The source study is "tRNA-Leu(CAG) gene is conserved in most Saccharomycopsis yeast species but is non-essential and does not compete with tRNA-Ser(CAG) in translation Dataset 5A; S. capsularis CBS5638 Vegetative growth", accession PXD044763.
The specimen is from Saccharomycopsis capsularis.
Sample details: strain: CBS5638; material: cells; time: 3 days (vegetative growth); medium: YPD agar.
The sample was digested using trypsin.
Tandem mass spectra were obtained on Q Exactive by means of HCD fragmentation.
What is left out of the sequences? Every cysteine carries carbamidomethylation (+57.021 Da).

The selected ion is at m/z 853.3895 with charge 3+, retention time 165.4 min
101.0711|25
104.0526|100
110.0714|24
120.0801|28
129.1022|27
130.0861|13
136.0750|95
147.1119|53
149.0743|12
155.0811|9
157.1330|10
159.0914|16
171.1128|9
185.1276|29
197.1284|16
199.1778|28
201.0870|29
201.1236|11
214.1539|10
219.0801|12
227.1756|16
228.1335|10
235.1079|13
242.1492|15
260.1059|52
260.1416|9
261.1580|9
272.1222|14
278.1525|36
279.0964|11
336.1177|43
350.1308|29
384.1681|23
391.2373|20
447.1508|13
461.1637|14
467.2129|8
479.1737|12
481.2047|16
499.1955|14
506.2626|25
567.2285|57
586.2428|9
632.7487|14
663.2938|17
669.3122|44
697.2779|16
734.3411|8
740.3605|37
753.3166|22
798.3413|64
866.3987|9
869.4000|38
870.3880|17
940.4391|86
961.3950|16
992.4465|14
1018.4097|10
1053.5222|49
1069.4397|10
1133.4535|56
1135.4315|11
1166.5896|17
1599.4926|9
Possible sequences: {"M[Oxidation]VHN[Deamidated]GIEYGDMQLIAEAYDIMK": "98%"}
Modified residues: oxidation on M1 and deamidation on N4
Formula: C111H172N26O37S3
Calculated mass: 2557.1539 Da
Error: -2.8 ppm
Share of listed intensity explained: 83%
Cleavages seen: 17 of 21
Protein: 6-phosphogluconate dehydrogenase, decarboxylating (DASC09_037920, A0AAV5QPG0)
Neutral mass: 2557.147 Da
Residues whose order the peaks leave open: M1-H3, G5-E7
Fragment matches: 101.0711 (Imm-Q), 104.0526 (Imm-M), 110.0714 (Imm-H), 129.1022 (y_1-H2O), 130.0861 (y_1-NH3), 136.0750 (Imm-Y), 147.1119 (y_1), 157.1330 (internal IA-CO), 171.1128 (internal GI), 185.1276 (internal IA), 199.1778 (internal LI-CO), 201.0870 (internal AE), 214.1539 (internal QL-CO), 227.1756 (internal LI), 235.1079 (internal AY), 242.1492 (internal QL), 260.1059 (internal MQ), 260.1416 (y_2-H2O), 272.1222 (internal AEA), 278.1525 (y_2), 279.0964 (internal YD), 336.1177 (internal YGD), 350.1308 (internal EYG), 384.1681 (b_3), 391.2373 (y_3), 479.1737 (internal EAYD), 481.2047 (b_8^2), 499.1955 (b_4), 506.2626 (y_4), 567.2285 (b_10^2), 632.7487 (b_11^2), 669.3122 (y_5), 734.3411 (b_7-CH4SO), 740.3605 (y_6), 753.3166 (b_13^2), 798.3413 (b_7), 869.4000 (y_7), 940.4391 (y_8), 961.3950 (b_8), 1018.4097 (b_9), 1053.5222 (y_9), 1133.4535 (b_10), 1166.5896 (y_10)